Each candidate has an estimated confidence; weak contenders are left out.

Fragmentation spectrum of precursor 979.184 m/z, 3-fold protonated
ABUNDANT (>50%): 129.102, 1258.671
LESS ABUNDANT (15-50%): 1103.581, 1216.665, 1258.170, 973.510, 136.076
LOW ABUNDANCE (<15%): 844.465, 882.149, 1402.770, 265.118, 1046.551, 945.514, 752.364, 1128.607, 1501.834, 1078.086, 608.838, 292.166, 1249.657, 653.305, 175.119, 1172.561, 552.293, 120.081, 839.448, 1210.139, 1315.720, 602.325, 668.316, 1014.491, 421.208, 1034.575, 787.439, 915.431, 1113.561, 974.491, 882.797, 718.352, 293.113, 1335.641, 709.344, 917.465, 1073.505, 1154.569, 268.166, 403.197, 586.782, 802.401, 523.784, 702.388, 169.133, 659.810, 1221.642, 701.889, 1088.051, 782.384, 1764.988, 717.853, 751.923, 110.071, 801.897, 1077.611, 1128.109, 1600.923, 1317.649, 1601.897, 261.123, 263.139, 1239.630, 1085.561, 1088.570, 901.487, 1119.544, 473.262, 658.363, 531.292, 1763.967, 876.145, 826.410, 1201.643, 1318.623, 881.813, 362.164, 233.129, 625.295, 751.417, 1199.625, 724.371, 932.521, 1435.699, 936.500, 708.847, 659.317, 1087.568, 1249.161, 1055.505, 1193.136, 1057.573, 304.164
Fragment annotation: 175.119: y1 +R, 304.164: y2 +E, 531.292: y4 +NL, 602.325: y5 +A, 787.439: y7 +GK, 844.465: y8 +G, 945.514: y9 +T, 473.262: y9++, 1046.551: y10 +T, 523.784: y10++, 1103.581: y11 +G, 552.293: y11++, 1216.665: y12 +L, 608.838: y12++, 1315.720: y13 +V, 658.363: y13++, 1402.770: y14 +S, 701.889: y14++, 1501.834: y15 +V, 751.417: y15++, 1600.923: y16 +V, 1763.967: y17 +Y, 1128.109: y22++, 1258.170: y24++ +PY, 881.813: y25+++ +K, 293.113: b2 +EY, 421.208: b3 +K, 782.384: b6 +PYT, 1073.505: b9 +SGF, 1172.561: b10 +V, 586.782: b10++, 1335.641: b11 +Y, 668.316: b11++, 717.853: b12++ +V, 1085.561: y11-H2O, 1199.625: y12-NH3, 1249.161: y24-H2O++, 1249.657: y24-NH3++, 403.197: b3-H2O, 1154.569: b10-H2O, 1318.623: b11-NH3, 659.317: b11-H2O++, 659.810: b11-NH3++, 708.847: b12-H2O++, 709.344: b12-NH3++, 801.897: b14-H2O++, 802.401: b14-NH3++, 936.500: b17-H2O++, 265.118: a2, 973.510: precursor-NH3+++, 233.129: internal PY-CO, 261.123: internal PY, 263.139: internal VY, 292.166: internal YK, 120.081: Imm-F, 136.076: Imm-Y, 702.388: y14++ M+1, 718.352: b12++ M+1, 751.923: y15++ M+1, 1128.607: y22++ M+1
Assignment: EYKPYTSGFVYVVSVLGTTGGKANLER
Chance of being right: 0.99
Mods: none
Chemical formula: C134H207N33O41
Cleavages seen: 20 of 26
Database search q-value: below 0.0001
Taxon: Akkermansia muciniphila
Order taken from the database: E1-Y2, P4-Y5, S7-F9, G21-K22, N24-L25

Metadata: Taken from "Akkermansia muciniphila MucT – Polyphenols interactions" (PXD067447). The sample comes from Akkermansia muciniphila ATCC BAA-835. Sample conditions: strain: MucT (ATCC BAA-835); material: cells; medium: basal medium; treatment: vehicle control; time: 21 h. The proteins were cleaved with trypsin. Spectra were acquired by HCD fragmentation; the instrument was Orbitrap Exploris 480.